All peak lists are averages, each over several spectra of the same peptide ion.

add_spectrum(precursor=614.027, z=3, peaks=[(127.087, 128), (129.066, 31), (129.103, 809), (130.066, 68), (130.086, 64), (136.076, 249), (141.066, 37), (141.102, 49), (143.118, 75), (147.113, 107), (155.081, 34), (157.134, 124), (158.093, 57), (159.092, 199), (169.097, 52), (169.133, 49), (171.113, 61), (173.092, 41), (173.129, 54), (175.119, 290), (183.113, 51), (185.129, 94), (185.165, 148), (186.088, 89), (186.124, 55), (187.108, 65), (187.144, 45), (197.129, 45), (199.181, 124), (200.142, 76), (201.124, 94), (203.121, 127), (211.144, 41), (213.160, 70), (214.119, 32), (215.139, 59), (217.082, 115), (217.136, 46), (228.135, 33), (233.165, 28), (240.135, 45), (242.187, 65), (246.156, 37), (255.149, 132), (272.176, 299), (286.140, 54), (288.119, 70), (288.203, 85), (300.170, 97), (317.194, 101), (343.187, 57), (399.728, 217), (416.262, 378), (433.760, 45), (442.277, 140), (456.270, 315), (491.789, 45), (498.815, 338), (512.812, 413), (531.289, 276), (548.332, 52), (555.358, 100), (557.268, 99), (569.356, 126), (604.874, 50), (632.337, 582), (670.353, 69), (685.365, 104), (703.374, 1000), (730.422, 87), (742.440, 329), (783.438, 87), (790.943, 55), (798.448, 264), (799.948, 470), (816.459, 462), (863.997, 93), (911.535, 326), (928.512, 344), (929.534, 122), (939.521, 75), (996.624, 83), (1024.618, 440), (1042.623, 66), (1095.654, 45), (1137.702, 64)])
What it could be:
1. LKDGRLDILIATDVAAR, 99%
Backbone bonds with an ion: 13 of 16
Protein match: ATP-dependent RNA helicase DeaD (deaD, P0A9P6)
Residues: 291-307
Protein's organism: Escherichia coli
Assigned peaks: 175.119 -> y1; 246.156 -> y2; 317.194 -> y3; 416.262 -> y4; 531.289 -> y5; 632.337 -> y6; 703.374 -> y7; 816.459 -> y8; 1042.623 -> y10; 742.440 -> y14++; 799.948 -> y15++; 863.997 -> y16++; 242.187 -> b2; 798.448 -> b7; 399.728 -> b7++; 911.535 -> b8; 456.270 -> b8++; 1024.618 -> b9; 512.812 -> b9++; 1137.702 -> b10; 569.356 -> b10++; 604.874 -> b11++; 158.093 -> y1-NH3; 300.170 -> y3-NH3; 685.365 -> y7-H2O; 343.187 -> y7-H2O++; 790.943 -> y15-H2O++; 996.624 -> a9; 143.118 -> internal VA-CO; 155.081 -> internal AT-H2O; 157.134 -> internal IA-CO; 171.113 -> internal VA; 173.092 -> internal AT; 185.129 -> internal IA; 217.082 -> internal TD; 286.140 -> internal DVA; 288.119 -> internal ATD

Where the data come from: Material from Escherichia coli was analysed. Tandem mass spectra were obtained by HCD.